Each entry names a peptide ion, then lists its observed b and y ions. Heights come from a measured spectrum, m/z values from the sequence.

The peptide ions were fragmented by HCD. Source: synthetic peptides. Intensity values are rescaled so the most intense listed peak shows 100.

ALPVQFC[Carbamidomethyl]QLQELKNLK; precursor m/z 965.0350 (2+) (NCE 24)
282.181   3 "b3" | 374.240   5 "y3" | 502.335   3 "y4" | 509.308   2 "b5" | 615.419   2 "y5"
656.377   2 "b6" | 744.461   2 "y6" | 774.914   5 "y12++" | 872.520   4 "y7" | 872.974   100 "y14++"
891.982   3 "b15++" | 929.516   2 "y15++" | 985.604   2 "y8" | 1273.693   5 "y10" | 1420.762   4 "y11"
1548.820   2 "y12"

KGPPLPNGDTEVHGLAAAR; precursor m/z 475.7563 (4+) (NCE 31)
175.119   18 "y1" | 186.124   5 "b2" | 246.156   4 "y2" | 283.176   18 "b3" | 317.193   7 "y3"
348.201   41 "y7++" | 380.229   48 "b4" | 388.230   18 "y4" | 397.735   17 "y8++" | 462.257   7 "y9++"
469.904   37 "y14+++" | 493.313   100 "b5" | 501.314   13 "y5" | 512.780   30 "y10++" | 558.336   80 "y6"
570.294   12 "y11++" | 598.805   37 "y12++" | 655.826   41 "y13++" | 695.395   69 "y7" | 704.352   24 "y14++"
794.463   25 "y8" | 923.506   8 "y9" | 1024.553   8 "y10" | 1196.602   3 "y12"

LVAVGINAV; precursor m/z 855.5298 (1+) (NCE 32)
189.123   4 "y2" | 213.160   46 "b2" | 284.197   100 "b3" | 303.166   23 "y3" | 383.265   24 "b4"
416.250   5 "y4" | 440.287   51 "b5" | 473.272   5 "y5" | 553.371   14 "b6" | 572.340   15 "y6"
643.377   6 "y7" | 667.414   6 "b7" | 738.451   14 "b8"

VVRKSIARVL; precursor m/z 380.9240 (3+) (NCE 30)
132.102   1 "y1" | 199.144   2 "b2" | 231.170   1 "y2" | 242.174   1 "b4++" | 285.690   8 "b5++"
342.232   2 "b6++" | 355.245   3 "b3" | 387.271   4 "y3" | 455.801   7 "b8++" | 458.309   46 "y4"
471.814   25 "y8++" | 483.340   12 "b4" | 521.348   100 "y9++" | 570.372   4 "b5" | 571.393   13 "y5"
658.425   7 "y6" | 786.520   3 "y7"

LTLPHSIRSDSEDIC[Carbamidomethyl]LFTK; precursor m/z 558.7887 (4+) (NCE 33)
147.113   26 "y1" | 215.139   42 "b2" | 248.160   49 "y2" | 334.675   9 "y5++" | 391.217   2 "y6++"
395.229   50 "y3" | 484.576   2 "b13+++" | 508.313   40 "y4" | 560.809   2 "b10++" | 603.293   41 "y15+++"
635.644   90 "y16+++" | 662.331   2 "b17+++" | 668.344   82 "y5" | 668.846   9 "b12++" | 673.339   7 "y17+++"
707.021   3 "y18+++" | 726.360   100 "b13++" | 781.428   18 "y6" | 782.902   9 "b14++" | 792.390   9 "y13++"
835.906   42 "y14++" | 862.917   5 "b15++" | 896.455   11 "y7" | 904.436   28 "y15++" | 952.962   47 "y16++"
1112.529   6 "y9" | 1451.713   3 "b13"

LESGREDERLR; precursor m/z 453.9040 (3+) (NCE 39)
175.119   23 "y1" | 222.656   13 "y3++" | 243.134   5 "b2" | 287.177   100 "y4++" | 288.203   20 "y2"
344.690   4 "y5++" | 536.755   4 "b9++" | 543.289   5 "b5" | 559.289   5 "y9++" | 573.347   4 "y4"
623.810   5 "y10++" | 672.331   3 "b6" | 787.358   25 "b7"

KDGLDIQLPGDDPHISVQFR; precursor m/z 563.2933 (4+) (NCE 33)
175.119   6 "y1" | 244.129   5 "b2" | 321.676   3 "b6++" | 322.187   4 "y2" | 385.706   5 "b7++"
414.235   3 "b4" | 443.748   22 "y7++" | 450.246   7 "y3" | 456.562   5 "y12+++" | 492.275   62 "y8++"
529.262   44 "b5" | 549.314   7 "y4" | 549.788   4 "y9++" | 607.302   4 "y10++" | 635.812   13 "y11++"
636.346   54 "y5" | 642.346   30 "b6" | 684.339   100 "y12++" | 740.881   7 "y13++" | 749.430   40 "y6"
770.404   51 "b7" | 883.488   7 "b8" | 886.489   12 "y7" | 983.542   47 "y8" | 1098.569   1 "y9"
1270.617   1 "y11"